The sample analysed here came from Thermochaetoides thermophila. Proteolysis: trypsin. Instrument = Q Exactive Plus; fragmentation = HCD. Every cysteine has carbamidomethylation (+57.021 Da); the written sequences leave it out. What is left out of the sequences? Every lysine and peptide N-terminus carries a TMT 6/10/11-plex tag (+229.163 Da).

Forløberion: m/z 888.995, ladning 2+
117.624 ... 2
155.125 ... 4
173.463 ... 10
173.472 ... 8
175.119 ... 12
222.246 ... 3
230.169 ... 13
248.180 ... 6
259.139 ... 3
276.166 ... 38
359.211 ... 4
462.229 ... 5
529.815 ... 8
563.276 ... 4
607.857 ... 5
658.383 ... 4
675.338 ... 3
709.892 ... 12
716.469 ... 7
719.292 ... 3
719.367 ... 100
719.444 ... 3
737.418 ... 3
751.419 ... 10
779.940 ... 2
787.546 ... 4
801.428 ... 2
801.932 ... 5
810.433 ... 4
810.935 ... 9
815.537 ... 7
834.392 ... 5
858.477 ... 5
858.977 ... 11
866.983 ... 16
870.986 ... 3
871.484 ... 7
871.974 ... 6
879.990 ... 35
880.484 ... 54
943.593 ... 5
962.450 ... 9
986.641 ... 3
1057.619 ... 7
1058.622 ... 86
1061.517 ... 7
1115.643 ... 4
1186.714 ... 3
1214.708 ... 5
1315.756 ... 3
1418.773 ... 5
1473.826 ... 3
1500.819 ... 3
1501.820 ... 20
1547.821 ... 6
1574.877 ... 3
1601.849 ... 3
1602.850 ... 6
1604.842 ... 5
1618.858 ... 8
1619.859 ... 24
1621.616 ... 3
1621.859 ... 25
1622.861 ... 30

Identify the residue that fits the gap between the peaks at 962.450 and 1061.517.
The gap comes to 99.067. The residue that fits is valine (V), residue mass 99.068.

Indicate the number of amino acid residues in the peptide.
12 residues in total.

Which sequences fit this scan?
EKVQDGVTGETR
Conf.: confident, 99%
Also possible: none in contention

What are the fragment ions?
- y1, 175.119
- tag ion, 230.169
- y2-NH3, 259.139
- y2, 276.166
- b1, 359.211
- y4, 462.229
- y5, 563.276
- b7 2+, 607.857
- b8 2+, 658.383
- y11 2+, 709.892
- b2, 716.469
- y7, 719.367
- b10 2+, 751.419
- a3, 787.546
- b11 2+, 801.932
- b3, 815.537
- y8, 834.392
- precursor-H2O 2+, 879.990
- precursor-NH3 2+, 880.484
- b4, 943.593
- y9, 962.450
- b5, 1058.622
- y10, 1061.517
- b6, 1115.643
- a7, 1186.714
- b7, 1214.708
- b8, 1315.756
- y11, 1418.773
- a10, 1473.826
- b10, 1501.820